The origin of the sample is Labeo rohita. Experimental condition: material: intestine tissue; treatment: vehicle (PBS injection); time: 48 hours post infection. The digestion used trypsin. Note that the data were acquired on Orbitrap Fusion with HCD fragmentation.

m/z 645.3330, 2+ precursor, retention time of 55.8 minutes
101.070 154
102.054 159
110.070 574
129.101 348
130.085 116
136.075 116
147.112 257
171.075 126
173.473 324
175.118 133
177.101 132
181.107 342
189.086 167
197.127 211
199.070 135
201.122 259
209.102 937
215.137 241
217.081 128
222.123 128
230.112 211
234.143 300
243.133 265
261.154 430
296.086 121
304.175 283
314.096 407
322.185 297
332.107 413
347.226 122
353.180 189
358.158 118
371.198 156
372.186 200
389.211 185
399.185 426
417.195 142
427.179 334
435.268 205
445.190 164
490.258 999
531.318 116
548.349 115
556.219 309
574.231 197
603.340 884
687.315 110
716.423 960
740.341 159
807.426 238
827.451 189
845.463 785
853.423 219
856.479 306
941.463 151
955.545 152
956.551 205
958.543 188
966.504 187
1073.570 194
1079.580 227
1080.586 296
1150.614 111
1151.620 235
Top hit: ESDLEIITQNK
Estimated probability: 99%
Formula: C54H92N14O22; Precursor error: +0.3 ppm; Cleavages seen: 9 of 10; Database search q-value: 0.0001; Protein's organism: Labeo rohita; Order not fixed by the main ion series: E1-S2
Assigned peaks: imm Q 101.070, a1 102.054, y1-18 129.101, y1-17 130.085, y1 147.112, a2 189.086, int IT-18 197.127, b2-18 199.070, int IT 215.137, b2 217.081, int TQ 230.112, int LE 243.133, y2 261.154, b3-18 314.096, b3 332.107, int DLE 358.158, y3-18 371.198, y3-17 372.186, y3 389.211, a4 417.195, b4-18 427.179, b4 445.190, y4 490.258, b5-18 556.219, b5 574.231, y5 603.340, b6 687.315, y6 716.423, y7-18 827.451, y7 845.463, y8 958.543, y9 1073.570
Probable co-eluting peptide: HALIIYDDLSK (2+), giving b2 209.102, y2 234.143, b3 322.185, y3 347.226, b4 435.268, b5 548.349, y6 740.341, y7 853.423, b8 941.463, y8 966.504